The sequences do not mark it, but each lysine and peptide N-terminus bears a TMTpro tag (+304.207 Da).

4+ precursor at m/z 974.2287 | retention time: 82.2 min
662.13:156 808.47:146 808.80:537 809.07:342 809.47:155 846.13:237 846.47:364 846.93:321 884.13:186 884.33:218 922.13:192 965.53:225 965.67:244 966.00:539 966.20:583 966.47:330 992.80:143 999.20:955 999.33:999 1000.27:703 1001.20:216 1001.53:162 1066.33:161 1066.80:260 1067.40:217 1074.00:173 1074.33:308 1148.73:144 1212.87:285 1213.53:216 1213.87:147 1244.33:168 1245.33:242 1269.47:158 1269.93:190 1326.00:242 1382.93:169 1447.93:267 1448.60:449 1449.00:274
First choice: unknown
Measured neutral mass: 3892.886 Da

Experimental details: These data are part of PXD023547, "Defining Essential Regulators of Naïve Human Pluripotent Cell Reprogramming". Source species: Homo sapiens. Conditions of this sample: material: pluripotent stem cell chromatin; extract: anti-PCGF3+5 chromatin immunoprecipitation (RIME). Proteins were digested with trypsin. The fragmentation method was CID, and the measurements were made on Orbitrap Fusion Lumos. Expect fragment mass errors of up to 0.5 m/z.